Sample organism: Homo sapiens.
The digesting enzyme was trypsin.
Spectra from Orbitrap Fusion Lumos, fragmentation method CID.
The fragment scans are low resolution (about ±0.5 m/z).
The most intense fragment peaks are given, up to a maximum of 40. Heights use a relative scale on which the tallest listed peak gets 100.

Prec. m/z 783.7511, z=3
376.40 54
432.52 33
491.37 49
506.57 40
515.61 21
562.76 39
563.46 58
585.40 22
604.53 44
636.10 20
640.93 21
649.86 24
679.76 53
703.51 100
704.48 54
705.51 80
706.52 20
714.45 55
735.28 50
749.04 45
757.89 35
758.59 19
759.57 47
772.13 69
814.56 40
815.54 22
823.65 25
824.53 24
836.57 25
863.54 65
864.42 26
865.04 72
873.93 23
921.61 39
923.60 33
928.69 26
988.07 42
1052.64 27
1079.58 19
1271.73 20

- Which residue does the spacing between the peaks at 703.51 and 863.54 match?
  The step is 160.03; cysteine (C) with carbamidomethylation has residue mass 160.03 and matches it.

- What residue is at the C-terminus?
  Lysine (K).

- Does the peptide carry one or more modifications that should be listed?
  Yes, the following: a TMT 6/10/11-plex tag on the N-terminus, carbamidomethylation on C13 and a TMT 6/10/11-plex tag on K17.

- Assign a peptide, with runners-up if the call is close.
  [TMT6plex]-NIEGATLTLQSEC[Carbamidomethyl]PETK[TMT6plex]
Assignment confidence: 99%

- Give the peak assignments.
  703.51 = y4+; 863.54 = y5+; 714.45 = b5+; 704.48 = y4+ isotope; 376.40 = y1+; 679.76 = b11++; 604.53 = y8++; 506.57 = b8-H2O++; 432.52 = y5++; 864.42 = y5+ isotope; 928.69 = b7+; 873.93 = y14-H2O++ or y14-NH3++; 515.61 = b8++; 636.10 = b10++; 1079.58 = y7+

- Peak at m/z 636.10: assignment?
  The peak at m/z 636.10 belongs to b10++, i.e. the first 10 residues (NIEGATLTLQ), charge 2+.

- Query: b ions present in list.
  b5, b7, b8, b10 and b11.

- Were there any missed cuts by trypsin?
  Count: 0.

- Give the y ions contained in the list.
  y1, y4, y5, y7 and y8.